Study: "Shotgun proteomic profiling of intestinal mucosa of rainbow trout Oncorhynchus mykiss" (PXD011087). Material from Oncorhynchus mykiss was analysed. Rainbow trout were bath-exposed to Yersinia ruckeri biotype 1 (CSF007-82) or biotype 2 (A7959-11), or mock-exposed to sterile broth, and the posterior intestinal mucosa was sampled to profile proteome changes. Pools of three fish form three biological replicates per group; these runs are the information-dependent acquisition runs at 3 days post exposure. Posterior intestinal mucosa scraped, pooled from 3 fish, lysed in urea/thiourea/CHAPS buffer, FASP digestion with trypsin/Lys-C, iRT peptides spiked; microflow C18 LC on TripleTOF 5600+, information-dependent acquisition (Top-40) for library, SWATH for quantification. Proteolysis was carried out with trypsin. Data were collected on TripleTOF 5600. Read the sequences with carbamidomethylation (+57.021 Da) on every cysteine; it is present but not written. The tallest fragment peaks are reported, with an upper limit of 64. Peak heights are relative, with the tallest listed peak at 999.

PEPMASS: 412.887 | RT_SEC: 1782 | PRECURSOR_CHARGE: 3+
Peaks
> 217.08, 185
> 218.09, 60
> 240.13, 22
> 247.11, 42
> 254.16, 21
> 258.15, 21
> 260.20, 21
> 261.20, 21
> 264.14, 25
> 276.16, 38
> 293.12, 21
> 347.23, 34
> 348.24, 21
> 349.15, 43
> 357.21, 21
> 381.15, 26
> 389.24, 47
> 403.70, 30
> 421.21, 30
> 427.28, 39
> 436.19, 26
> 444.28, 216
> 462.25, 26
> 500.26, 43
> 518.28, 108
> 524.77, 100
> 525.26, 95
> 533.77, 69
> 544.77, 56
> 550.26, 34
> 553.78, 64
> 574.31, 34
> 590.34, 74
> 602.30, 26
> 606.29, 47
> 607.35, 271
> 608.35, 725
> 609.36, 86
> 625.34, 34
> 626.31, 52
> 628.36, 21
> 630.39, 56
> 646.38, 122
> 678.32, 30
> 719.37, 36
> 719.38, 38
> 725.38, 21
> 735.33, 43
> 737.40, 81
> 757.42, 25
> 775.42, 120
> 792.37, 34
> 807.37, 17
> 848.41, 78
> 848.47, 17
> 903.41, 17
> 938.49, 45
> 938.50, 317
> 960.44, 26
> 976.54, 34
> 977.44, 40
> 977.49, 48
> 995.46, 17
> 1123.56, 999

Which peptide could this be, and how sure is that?
IGQYEKELEK
Confidence in the match: high

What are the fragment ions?
276.16,y2
389.24,y3
518.28,y4
646.38,y5
775.42,y6
938.49,y7
533.77,y8^2
1123.56,y9
719.37,b6
848.41,b7
500.26,y4-18
628.36,y5-18
757.42,y6-18
524.77,y8-18^2
525.26,y8-17^2
553.78,y9-17^2
349.15,GQY internal